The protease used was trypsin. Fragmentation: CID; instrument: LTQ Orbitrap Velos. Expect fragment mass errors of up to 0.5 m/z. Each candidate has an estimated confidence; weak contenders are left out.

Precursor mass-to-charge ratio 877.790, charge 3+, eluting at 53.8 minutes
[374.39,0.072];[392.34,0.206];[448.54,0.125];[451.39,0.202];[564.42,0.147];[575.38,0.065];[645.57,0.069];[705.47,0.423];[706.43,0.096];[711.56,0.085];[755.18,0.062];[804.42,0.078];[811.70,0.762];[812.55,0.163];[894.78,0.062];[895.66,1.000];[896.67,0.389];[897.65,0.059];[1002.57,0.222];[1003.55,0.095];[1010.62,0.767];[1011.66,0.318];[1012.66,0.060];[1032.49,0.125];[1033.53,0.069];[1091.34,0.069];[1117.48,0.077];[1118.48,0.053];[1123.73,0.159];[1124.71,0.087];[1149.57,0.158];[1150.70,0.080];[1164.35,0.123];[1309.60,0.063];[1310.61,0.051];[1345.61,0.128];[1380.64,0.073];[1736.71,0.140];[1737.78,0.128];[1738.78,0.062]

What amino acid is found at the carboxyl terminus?
Residue: lysine (K).

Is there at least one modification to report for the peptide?
Yes. What should be reported: an iTRAQ 8-plex tag on the N-terminus, carbamidomethylation on C9 and an iTRAQ 8-plex tag on K18.

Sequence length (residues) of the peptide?
Residue count: 18.

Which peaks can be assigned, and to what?
| m/z | ion |
|---|---|
| 392.34 | b1 |
| 448.54 | y5^2 |
| 451.39 | y1 |
| 564.42 | y2 |
| 575.38 | b8^2 |
| 705.47 | b4 |
| 706.43 | b4 13C |
| 711.56 | y3 |
| 755.18 | b11^2 |
| 811.70 | b12^2 |
| 895.66 | y5 |
| 896.67 | y5 13C |
| 1002.57 | b7 |
| 1003.55 | b7 13C |
| 1010.62 | y6 |
| 1011.66 | y6 13C |
| 1091.34 | b17^2 |
| 1123.73 | y7 |
| 1124.71 | y7 13C |
| 1149.57 | b8 |
| 1150.70 | b8 13C |
| 1309.60 | b9 |
| 1310.61 | b9 13C |
| 1380.64 | b10 |

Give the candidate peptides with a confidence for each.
{"(itraq8)-SPSEPAEFC(cam)AQLDPSFIK(itraq8)": "near certain"}

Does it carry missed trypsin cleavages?
Count: 0.